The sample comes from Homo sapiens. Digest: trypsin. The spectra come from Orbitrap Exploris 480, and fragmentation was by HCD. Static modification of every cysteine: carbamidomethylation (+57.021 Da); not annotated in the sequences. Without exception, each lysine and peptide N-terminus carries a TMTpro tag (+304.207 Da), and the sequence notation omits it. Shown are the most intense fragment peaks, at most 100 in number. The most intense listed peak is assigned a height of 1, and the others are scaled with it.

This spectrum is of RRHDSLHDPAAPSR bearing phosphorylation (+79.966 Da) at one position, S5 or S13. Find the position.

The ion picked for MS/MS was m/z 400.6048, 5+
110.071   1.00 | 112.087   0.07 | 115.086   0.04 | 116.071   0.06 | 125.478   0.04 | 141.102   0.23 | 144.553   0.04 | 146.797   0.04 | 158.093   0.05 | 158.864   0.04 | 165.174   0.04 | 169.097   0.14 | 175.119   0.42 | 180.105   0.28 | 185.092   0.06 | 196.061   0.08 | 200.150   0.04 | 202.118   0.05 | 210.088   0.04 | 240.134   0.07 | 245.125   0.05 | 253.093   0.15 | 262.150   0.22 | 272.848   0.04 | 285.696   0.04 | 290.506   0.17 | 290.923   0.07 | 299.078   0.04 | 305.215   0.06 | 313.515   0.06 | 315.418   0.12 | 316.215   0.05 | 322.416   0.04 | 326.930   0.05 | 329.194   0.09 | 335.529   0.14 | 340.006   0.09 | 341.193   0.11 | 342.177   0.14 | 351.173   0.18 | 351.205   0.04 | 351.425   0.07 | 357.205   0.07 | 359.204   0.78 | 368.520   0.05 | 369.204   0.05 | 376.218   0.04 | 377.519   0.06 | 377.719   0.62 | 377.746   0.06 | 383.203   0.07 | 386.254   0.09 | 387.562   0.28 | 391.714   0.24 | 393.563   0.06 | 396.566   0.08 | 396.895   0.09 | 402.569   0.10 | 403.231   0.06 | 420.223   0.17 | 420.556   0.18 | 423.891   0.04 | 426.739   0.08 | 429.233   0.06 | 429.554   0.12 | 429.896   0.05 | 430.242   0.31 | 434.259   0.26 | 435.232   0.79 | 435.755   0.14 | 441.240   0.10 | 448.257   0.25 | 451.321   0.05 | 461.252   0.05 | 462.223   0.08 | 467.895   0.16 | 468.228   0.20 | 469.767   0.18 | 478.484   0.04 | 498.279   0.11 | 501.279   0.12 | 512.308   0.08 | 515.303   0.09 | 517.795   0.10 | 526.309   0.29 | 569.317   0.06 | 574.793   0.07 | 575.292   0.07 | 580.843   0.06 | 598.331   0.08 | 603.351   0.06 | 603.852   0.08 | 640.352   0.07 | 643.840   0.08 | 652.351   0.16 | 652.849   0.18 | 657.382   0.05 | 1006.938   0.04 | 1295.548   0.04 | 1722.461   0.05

y3²⁺ at 180.105, y3 at 359.204 and y4 at 430.242: consistent with S5, not with S13. The modification is located at S5, i.e. RRHDS[+79.9663]LHDPAAPSR.

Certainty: 0.99
Interpreted peaks:
110.071,immonium H
112.087,immonium R-NH3
158.093,y1-NH3
175.119,y1
180.105,y3²⁺
240.134,int. PAA
245.125,y2-NH3
262.150,y2
290.506,b4³⁺
305.215,cleaved tag
341.193,y3-H2O
342.177,y3-NH3
359.204,y3
426.739,b4-NH3²⁺
429.554,b7³⁺
430.242,y4
467.895,b8³⁺
468.228,b8³⁺ 13C
469.767,b5-H3PO4²⁺
501.279,y5
526.309,b6-H3PO4²⁺
575.292,b6²⁺
598.331,y6
652.351,b8-H3PO4²⁺
652.849,b8-H3PO4²⁺ 13C